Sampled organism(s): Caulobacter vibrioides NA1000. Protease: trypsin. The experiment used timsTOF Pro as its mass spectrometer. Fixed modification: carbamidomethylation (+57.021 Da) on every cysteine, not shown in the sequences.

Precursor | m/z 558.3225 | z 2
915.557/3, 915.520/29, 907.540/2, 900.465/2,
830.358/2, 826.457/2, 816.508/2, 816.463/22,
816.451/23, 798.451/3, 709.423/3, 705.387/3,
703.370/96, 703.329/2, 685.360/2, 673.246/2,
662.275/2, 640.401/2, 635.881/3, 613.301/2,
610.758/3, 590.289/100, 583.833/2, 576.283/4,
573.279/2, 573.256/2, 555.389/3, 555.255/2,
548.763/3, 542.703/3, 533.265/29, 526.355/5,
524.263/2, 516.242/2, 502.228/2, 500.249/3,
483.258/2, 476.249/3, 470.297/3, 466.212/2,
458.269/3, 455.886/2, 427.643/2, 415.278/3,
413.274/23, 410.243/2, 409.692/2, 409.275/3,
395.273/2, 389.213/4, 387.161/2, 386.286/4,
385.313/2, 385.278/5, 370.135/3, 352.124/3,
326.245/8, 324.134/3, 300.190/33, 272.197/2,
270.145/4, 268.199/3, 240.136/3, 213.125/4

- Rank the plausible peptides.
  SLVIIGGSGQGK
Estimated probability: 99%

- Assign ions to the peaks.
  389.21 → y(4)
476.25 → y(5)
533.27 → y(6)
590.29 → y(7)
703.37 → y(8)
816.46 → y(9)
915.52 → y(10)
458.27 → y(10)++
300.19 → b(3)
413.27 → b(4)
526.36 → b(5)
640.40 → b(7)
516.24 → y(6)-NH3
573.26 → y(7)-NH3
685.36 → y(8)-H2O
798.45 → y(9)-H2O
709.42 → b(8)-H2O
272.20 → a(3)
385.28 → a(4)
326.25 → LVI internal

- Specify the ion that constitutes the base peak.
  The signal at m/z 590.289 is annotated y(7): the last 7 residues (GGSGQGK), charge 1+.

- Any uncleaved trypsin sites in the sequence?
  No missed cleavages.

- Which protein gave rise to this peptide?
  Organic solvent resistance transport system ATP-binding protein (CCNA_03810, A0A0H3CG33), residues 35 to 46.